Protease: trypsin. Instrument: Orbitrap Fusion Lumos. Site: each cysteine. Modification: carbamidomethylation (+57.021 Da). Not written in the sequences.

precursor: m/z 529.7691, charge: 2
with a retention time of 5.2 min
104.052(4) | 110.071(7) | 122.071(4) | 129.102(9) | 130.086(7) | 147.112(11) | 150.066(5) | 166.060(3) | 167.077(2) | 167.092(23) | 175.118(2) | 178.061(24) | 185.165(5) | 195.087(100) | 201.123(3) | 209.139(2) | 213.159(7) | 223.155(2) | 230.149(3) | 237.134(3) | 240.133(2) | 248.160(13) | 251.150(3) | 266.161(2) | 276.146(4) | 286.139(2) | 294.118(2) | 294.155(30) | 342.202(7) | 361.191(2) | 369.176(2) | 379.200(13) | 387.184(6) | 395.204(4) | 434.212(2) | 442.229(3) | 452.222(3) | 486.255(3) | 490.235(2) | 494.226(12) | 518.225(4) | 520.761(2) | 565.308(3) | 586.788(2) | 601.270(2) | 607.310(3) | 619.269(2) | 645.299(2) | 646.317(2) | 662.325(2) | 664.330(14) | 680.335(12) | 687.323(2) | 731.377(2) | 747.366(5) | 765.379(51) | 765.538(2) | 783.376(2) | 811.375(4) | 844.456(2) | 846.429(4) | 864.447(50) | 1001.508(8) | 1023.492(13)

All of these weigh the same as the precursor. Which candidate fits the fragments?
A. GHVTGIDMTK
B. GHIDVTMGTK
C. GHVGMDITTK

Option A, GHVTGIDMTK. Compare the matched b and y ions: 16 for A, 6 for B and 8 for C.

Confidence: near certain
Identified fragments: 104.052 M immonium, 110.071 H immonium, 129.102 y1-H2O+, 130.086 y1-NH3+, 147.112 y1+, 167.092 a2+, 195.087 b2+, 201.123 VT internal, 209.139 HV-CO internal, 230.149 y2-H2O+, 237.134 HV internal, 248.160 y2+, 266.161 a3+, 276.146 b3-H2O+, 286.139 GID internal, 294.155 b3+, 361.191 y3-H2O+, 379.200 y3+, 387.184 TGID internal, 395.204 b4+, 434.212 b5-H2O+, 452.222 b5+, 494.226 y4+, 520.761 p-H2O++, 565.308 b6+, 607.310 y5+, 646.317 y6-H2O+, 662.325 b7-H2O+, 664.330 y6+, 680.335 b7+, 747.366 y7-H2O+, 765.379 y7+, 783.376 a8+, 811.375 b8+, 846.429 y8-H2O+, 864.447 y8+, 1001.508 y9+